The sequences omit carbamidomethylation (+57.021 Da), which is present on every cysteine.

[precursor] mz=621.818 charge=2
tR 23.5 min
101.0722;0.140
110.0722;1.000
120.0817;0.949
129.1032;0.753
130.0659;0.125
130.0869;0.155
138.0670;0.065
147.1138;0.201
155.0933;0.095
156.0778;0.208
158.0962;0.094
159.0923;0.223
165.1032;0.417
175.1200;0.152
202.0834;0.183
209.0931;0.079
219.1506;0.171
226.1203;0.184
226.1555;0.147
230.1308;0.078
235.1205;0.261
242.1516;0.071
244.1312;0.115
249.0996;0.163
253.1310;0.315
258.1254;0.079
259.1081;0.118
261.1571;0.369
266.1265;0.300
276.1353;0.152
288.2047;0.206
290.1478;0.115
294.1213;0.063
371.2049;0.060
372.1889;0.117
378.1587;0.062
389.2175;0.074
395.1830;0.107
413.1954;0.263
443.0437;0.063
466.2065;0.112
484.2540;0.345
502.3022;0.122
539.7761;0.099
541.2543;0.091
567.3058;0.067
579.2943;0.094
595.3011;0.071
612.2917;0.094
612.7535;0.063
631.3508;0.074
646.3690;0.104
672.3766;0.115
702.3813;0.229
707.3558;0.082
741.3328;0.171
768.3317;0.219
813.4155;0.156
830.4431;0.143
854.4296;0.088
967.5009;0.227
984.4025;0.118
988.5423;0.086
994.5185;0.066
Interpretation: FQHQAELQNK
Confidence in the match: 0.99
Monoisotopic mass: 1241.6153 Da
Matched intensity: 60%
Protein: ATP synthase assembly factor FMC1, mitochondrial (CAALFM_C109620CA, Q5APE0)
Position in protein: 76-85
Species: Candida albicans
Order taken from the database: F1-Q2
Fragment ions:
101.0722  imm(Q)
110.0722  imm(H)
120.0817  imm(F)
129.1032  y1-H2O
130.0869  y1-NH3
147.1138  y1
242.1516  LQ internal
244.1312  y2-NH3
258.1254  b2-H2O
259.1081  b2-NH3
261.1571  y2
266.1265  QH internal
276.1353  b2
371.2049  y3-H2O
372.1889  y3-NH3
389.2175  y3
395.1830  b3-H2O
413.1954  b3
466.2065  HQAE internal
484.2540  y8++
502.3022  y4
539.7761  y9-NH3++
541.2543  b4
612.2917  b5
631.3508  y5
702.3813  y6
741.3328  b6
813.4155  y7-NH3
830.4431  y7
967.5009  y8

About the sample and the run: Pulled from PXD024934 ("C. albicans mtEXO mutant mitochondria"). The sample under study is from Candida albicans. Conditions of this sample: material: isolated mitochondria; extract: FASP trypsin digest. The sample was digested using trypsin. Instrument used: LTQ Orbitrap Elite. Fragmentation used: HCD.